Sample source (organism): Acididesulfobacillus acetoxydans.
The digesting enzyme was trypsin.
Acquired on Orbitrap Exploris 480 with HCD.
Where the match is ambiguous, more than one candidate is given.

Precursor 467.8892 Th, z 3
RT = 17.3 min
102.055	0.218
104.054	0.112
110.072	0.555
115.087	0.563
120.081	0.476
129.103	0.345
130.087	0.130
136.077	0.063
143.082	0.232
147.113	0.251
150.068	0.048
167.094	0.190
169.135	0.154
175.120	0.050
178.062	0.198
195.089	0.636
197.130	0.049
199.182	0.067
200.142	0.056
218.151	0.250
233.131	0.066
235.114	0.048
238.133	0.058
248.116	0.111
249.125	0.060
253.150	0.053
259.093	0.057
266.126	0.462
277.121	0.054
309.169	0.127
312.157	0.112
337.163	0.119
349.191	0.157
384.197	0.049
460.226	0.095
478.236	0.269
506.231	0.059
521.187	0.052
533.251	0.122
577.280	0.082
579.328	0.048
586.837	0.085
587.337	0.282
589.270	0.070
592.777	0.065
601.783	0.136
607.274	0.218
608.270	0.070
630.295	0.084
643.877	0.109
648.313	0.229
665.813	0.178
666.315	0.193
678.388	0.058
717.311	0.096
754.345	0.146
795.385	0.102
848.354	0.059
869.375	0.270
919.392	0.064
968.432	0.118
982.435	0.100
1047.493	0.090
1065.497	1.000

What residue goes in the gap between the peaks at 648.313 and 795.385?
The peaks are 147.072 apart, matching phenylalanine (F) with residue mass 147.068.

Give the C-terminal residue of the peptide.
Residue: lysine (K).

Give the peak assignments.
m/z 1065.497: y9+
m/z 195.089: GH internal
m/z 115.087: a2+
m/z 110.072: imm H
m/z 120.081: imm F
m/z 266.126: AGH internal
m/z 129.103: y1-H2O+
m/z 869.375: y7+
m/z 478.236: y4+
m/z 147.113: y1+
m/z 218.151: y2+
m/z 143.082: b2+
m/z 648.313: b7+
m/z 102.055: imm E
m/z 607.274: y5+
m/z 666.315: y12++ isotope
m/z 167.094: GH-CO internal
m/z 665.813: y12++
m/z 349.191: y3+
m/z 169.135: PV-CO internal
m/z 754.345: y6+
m/z 601.783: y10++
m/z 130.087: y1-NH3+
m/z 309.169: a4+
m/z 533.251: y9++
m/z 337.163: b4+
m/z 968.432: y8+
m/z 104.054: imm M
m/z 312.157: PVD internal
m/z 795.385: b8+
m/z 717.311: PVDFEE internal
m/z 460.226: y4-H2O+
m/z 1047.493: y9-H2O+
m/z 630.295: y11++
m/z 589.270: y5-H2O+
m/z 592.777: y10-H2O++
m/z 249.125: FE-CO internal
m/z 259.093: EE internal
m/z 200.142: y2-H2O+
m/z 277.121: FE internal
m/z 521.187: DFEE internal
m/z 197.130: PV internal

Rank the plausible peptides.
1) AAGHPVDFEEMAK 99%

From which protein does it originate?
Global transcriptional regulator CodY (codY, A0A8S0XCK3), residues 18 to 30.

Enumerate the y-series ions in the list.
y1, y2, y3, y4, y5, y6, y7, y8, y9, y10, y11 and y12.